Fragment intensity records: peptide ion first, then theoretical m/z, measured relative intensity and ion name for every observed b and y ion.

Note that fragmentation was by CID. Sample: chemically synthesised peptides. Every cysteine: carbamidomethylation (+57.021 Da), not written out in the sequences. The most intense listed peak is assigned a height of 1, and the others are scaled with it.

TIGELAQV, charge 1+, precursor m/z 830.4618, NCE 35
246.145(0.032) [y2],317.182(0.048) [y3],401.203(0.081) [b4],430.266(0.129) [y4],514.287(0.258) [b5],
559.309(0.048) [y5],585.324(0.516) [b6],616.330(0.387) [y6],713.383(1.000) [b7]

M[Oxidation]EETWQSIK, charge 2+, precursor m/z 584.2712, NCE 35
260.197(0.120) [y2],277.085(0.310) [b2],347.229(0.600) [y3],381.711(0.020) [y6++],406.128(0.440) [b3],
446.232(0.020) [y7++],475.287(0.490) [y4],507.176(0.230) [b4],661.367(0.470) [y5],693.255(0.070) [b5],
762.414(0.750) [y6],821.313(0.250) [b6],891.457(1.000) [y7],908.345(0.090) [b7],1020.500(0.090) [y8],
1021.430(0.190) [b8]

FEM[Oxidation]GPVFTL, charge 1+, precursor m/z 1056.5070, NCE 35
380.218(0.020) [y3],424.154(0.050) [b3],576.339(0.130) [y5],633.361(0.180) [y6],677.296(0.310) [b6],
780.396(0.350) [y7],824.365(0.610) [b7],909.439(0.030) [y8],925.412(1.000) [b8]

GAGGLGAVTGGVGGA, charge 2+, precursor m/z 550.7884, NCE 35
186.087(0.020) [b3],204.098(0.130) [y3],243.109(0.020) [b4],303.166(0.040) [y4],356.193(0.160) [b5],
360.188(0.070) [y5],413.214(0.130) [b6],417.209(0.330) [y6],484.251(0.300) [b7],518.257(1.000) [y7],
583.320(0.660) [b8],617.325(0.400) [y8],684.367(0.290) [b9],688.362(0.100) [y9],741.389(0.120) [b10],
745.384(0.330) [y10],798.410(0.080) [b11],858.468(0.050) [y11],897.479(0.630) [b12],915.489(0.040) [y12],
954.500(0.150) [b13],972.511(0.010) [y13],1011.522(0.050) [b14]

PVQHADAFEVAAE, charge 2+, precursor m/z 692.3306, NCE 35
219.098(0.040) [y2],290.135(0.050) [y3],325.187(0.030) [b3],389.203(0.040) [y4],433.711(0.020) [b8++],
462.246(0.010) [b4],498.233(0.150) [b9++],518.246(0.070) [y5],533.283(0.130) [b5],547.767(0.460) [b10++],
583.285(1.000) [b11++],594.270(0.030) [y11++],618.804(0.490) [b12++],643.804(0.070) [y12++],648.310(0.100) [b6],
665.314(0.060) [y6],719.347(0.060) [b7],736.351(0.020) [y7],851.378(0.020) [y8],866.416(0.120) [b8],
995.458(0.140) [b9],1094.526(0.260) [b10],1165.564(0.140) [b11],1236.601(0.020) [b12]

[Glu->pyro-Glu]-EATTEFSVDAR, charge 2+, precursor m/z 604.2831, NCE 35
175.119(0.080) [y1],246.156(0.150) [y2],284.124(0.020) [b3],347.680(0.010) [y6++],361.183(0.600) [y3],
385.172(0.070) [b4],412.201(0.110) [y7++],460.251(0.210) [y4],462.725(0.100) [y8++],513.249(0.080) [y9++],
514.214(0.420) [b5],547.283(0.690) [y5],548.767(0.180) [y10++],661.283(0.430) [b6],694.352(1.000) [y6],
748.315(0.160) [b7],823.394(0.140) [y7],847.383(0.190) [b8],924.442(0.030) [y8],962.410(0.110) [b9],
1033.447(0.080) [b10]

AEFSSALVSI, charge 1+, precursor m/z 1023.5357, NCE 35
348.155(0.030) [b3],435.187(0.020) [b4],522.219(0.010) [b5],589.356(0.020) [y6],593.257(0.070) [b6],
676.388(0.070) [y7],706.341(0.220) [b7],805.409(1.000) [b8],823.456(0.090) [y8],892.441(0.280) [b9]

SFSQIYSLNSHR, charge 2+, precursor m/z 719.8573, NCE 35
235.108(0.050) [b2],312.178(0.060) [y2],322.140(0.020) [b3],399.210(0.070) [y3],450.198(0.050) [b4],
495.262(0.030) [y8++],513.253(0.200) [y4],559.291(0.040) [y9++],563.282(0.120) [b5],602.807(0.420) [y10++],
626.337(0.140) [y5],632.801(0.030) [b11++],676.341(0.040) [y11++],713.369(0.390) [y6],813.378(0.030) [b7],
876.432(1.000) [y7],926.462(0.020) [b8],989.516(0.300) [y8],1040.505(0.020) [b9],1117.575(0.040) [y9],
1127.537(0.030) [b10],1204.607(0.060) [y10],1264.596(0.060) [b11]

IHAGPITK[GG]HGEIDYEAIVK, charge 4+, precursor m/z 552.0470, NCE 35
215.655(0.010) [y4++],238.634(0.030) [b5++],246.181(0.070) [y2],251.150(0.300) [b2],280.176(0.020) [y5++],
295.176(0.020) [b6++],311.515(0.010) [b8+++],322.187(0.080) [b3],345.700(0.040) [b7++],357.202(0.030) [b9+++],
359.265(0.060) [y3],361.708(0.170) [y6++],376.209(0.020) [b10+++],379.209(0.050) [b4],419.221(0.080) [y7++],
425.219(0.020) [y11+++],430.302(0.430) [y4],456.918(0.120) [b12+++],466.769(0.090) [b8++],475.763(0.110) [y8++],
476.262(0.130) [b5],495.260(0.560) [b13+++],505.932(0.060) [y12+++],535.299(0.120) [b9++],539.614(0.190) [y13+++],
540.285(0.270) [y9++],559.345(0.250) [y5],563.809(0.030) [b10++],568.795(0.030) [y10++],577.309(0.060) [y14+++],
589.346(0.110) [b6],592.629(0.180) [b15+++],609.660(0.200) [y15+++],616.308(0.130) [b16+++],628.331(0.250) [b11++],
628.667(0.310) [y16+++],637.325(0.160) [y11++],652.346(1.000) [y17+++],654.002(0.080) [b17+++],684.873(0.310) [b12++],
687.025(0.060) [b18+++],690.393(0.050) [b7],698.032(0.220) [y18+++],722.408(0.510) [y6],742.386(0.220) [b13++],
758.394(0.130) [y12++],808.918(0.280) [y13++],823.918(0.040) [b14++],837.435(0.280) [y7],865.460(0.030) [y14++],
888.439(0.040) [b15++],913.986(0.010) [y15++],923.958(0.050) [b16++],942.497(0.010) [y16++],950.519(0.040) [y8],
980.500(0.020) [b17++]

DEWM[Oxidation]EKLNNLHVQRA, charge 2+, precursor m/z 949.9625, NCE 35
374.215(0.250) [y3],473.283(0.333) [y4],578.192(0.167) [b4],596.849(0.167) [y10++],610.342(0.750) [y5],
661.370(0.167) [y11++],707.234(0.083) [b5],713.825(0.083) [b11++],723.426(0.417) [y6],734.888(0.083) [y12++],
763.359(0.167) [b12++],827.928(0.667) [y13++],835.329(0.167) [b6],837.469(0.333) [y7],892.449(1.000) [y14++],
905.439(1.000) [b14++],1062.456(0.083) [b8],1064.596(0.667) [y9],1176.499(0.083) [b9],1192.691(0.333) [y10],
1321.734(0.250) [y11],1426.642(0.167) [b11],1525.710(0.167) [b12]

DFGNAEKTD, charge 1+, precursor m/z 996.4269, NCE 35
363.187(0.100) [y3],434.167(0.030) [b4],492.230(0.110) [y4],505.204(0.120) [b5],563.267(0.060) [y5],
634.247(0.300) [b6],677.310(0.030) [y6],734.332(0.170) [y7],762.342(0.180) [b7],863.389(1.000) [b8],
881.400(0.890) [y8]